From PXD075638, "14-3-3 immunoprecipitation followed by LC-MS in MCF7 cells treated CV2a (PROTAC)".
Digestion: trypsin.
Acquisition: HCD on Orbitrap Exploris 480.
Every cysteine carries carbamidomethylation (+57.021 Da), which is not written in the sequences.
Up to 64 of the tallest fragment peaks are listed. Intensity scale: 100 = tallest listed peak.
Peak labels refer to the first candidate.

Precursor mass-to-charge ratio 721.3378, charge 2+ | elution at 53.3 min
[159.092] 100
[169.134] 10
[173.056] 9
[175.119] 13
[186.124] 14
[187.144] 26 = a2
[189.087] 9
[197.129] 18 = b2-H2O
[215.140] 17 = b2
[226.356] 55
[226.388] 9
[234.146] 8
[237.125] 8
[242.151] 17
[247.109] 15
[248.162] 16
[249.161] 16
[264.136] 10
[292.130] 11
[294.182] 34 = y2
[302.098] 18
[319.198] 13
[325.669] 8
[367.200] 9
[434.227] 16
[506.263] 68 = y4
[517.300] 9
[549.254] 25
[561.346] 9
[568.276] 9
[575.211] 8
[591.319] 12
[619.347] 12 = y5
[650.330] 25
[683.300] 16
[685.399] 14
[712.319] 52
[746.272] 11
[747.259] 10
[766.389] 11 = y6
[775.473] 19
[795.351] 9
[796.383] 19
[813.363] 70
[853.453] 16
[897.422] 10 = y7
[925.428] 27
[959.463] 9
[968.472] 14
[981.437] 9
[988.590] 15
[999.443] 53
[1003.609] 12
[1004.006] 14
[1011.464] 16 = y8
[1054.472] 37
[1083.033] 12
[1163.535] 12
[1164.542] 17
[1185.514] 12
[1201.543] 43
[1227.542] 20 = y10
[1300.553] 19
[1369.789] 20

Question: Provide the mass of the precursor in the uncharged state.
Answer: The value is 1440.661 Da, the product of (m/z − 1.00728) and 2.

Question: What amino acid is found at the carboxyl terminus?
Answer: K, that is, lysine.

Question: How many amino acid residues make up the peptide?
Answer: The peptide has 12 residues.

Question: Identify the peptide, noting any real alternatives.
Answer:
* LTSENMM[Oxidation]IPDFK 90%
* LTSENM[Oxidation]MIPDFK 10%

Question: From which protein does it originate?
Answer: Unconventional myosin-Vc (MYO5C, Q9NQX4), residues 1204 to 1215.

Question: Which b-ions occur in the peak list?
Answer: b2.

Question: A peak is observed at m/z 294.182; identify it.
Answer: The ion y2 gives the peak at m/z 294.182; it corresponds to the last 2 residues (FK), charge 1+.

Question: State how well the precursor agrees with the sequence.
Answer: The calculated m/z comes out at 721.3387, for an error of -1.3 ppm.